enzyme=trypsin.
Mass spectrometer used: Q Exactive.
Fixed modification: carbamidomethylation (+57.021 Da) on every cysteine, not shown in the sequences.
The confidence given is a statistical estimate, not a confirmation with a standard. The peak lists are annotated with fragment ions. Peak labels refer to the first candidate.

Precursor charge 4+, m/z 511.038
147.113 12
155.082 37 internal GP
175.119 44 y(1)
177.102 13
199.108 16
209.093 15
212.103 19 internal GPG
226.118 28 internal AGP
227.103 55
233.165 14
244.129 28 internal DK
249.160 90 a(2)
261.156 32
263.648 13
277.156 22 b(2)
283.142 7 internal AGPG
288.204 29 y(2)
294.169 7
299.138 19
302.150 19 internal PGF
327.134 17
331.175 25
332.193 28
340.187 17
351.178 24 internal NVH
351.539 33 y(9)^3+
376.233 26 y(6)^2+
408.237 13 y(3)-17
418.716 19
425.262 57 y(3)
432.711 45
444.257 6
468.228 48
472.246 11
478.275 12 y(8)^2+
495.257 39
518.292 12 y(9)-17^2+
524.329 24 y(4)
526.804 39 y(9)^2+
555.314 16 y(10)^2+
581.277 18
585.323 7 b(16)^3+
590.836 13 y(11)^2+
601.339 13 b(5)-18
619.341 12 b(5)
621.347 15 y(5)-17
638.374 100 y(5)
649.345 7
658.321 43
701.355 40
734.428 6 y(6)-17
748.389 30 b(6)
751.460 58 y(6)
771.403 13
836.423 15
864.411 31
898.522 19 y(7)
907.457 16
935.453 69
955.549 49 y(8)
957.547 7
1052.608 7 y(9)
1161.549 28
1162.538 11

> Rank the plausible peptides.
YIDKVEIAGPGFINVHLR
Certainty: 99%
Next best: -

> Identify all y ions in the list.
y1, y2, y3, y4, y5, y6, y7, y8, y9, y10 and y11.

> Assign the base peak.
That's y(5) at m/z 638.374, in other words the last 5 residues (NVHLR), charge 1+.